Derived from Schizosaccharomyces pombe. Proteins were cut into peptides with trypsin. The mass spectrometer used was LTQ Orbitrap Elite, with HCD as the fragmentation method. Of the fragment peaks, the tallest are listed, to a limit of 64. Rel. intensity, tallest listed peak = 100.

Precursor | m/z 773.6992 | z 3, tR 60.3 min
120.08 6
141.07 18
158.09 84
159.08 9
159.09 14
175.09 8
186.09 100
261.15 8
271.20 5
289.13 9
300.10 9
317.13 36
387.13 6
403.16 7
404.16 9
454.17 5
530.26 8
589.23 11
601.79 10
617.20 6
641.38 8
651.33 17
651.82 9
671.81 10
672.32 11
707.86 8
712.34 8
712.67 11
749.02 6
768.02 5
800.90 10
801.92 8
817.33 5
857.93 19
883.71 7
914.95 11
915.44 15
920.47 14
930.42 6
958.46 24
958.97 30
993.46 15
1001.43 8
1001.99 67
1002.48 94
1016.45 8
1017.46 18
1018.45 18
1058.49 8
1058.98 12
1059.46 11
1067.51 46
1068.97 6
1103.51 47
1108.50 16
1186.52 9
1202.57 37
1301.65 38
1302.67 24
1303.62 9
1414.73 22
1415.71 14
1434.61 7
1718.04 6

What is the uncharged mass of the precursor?
2318.076 Da, obtained as 3 × (m/z − 1.00728).

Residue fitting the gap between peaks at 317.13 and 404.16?
That is a gap of 87.03, so it matches serine (S) (residue mass 87.03).

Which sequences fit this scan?
NAMSSNNWIVVSNEFDHLNK
Certainty: confident

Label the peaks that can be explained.
- 120.08: imm F
- 158.09: a2
- 159.09: imm W
- 186.09: b2
- 261.15: y2
- 289.13: a3
- 300.10: b3-NH3
- 317.13: b3
- 387.13: b4-NH3
- 403.16: SSNN internal
- 404.16: b4
- 601.79: y10(2+)
- 651.33: y11(2+)
- 707.86: y12(2+)
- 768.02: precursor-NH3(3+)
- 800.90: y13(2+)
- 857.93: y14(2+)
- 914.95: y15(2+)
- 915.44: y15(2+) isotope
- 958.46: y16(2+)
- 958.97: y16(2+) isotope
- 993.46: y17-NH3(2+)
- 1001.43: b9-NH3
- 1001.99: y17(2+)
- 1002.48: y17(2+) isotope
- 1018.45: b9
- 1058.49: y18-H2O(2+)
- 1058.98: y18-NH3(2+)
- 1067.51: y18(2+)
- 1103.51: y9
- 1202.57: y10
- 1301.65: y11
- 1303.62: b12
- 1414.73: y12

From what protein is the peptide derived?
Eukaryotic translation initiation factor 3 subunit C (nip1, O14164), residues 192 to 211.

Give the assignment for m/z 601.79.
The annotation at m/z 601.79 is y10(2+), which stands for the last 10 residues (VSNEFDHLNK), charge 2+.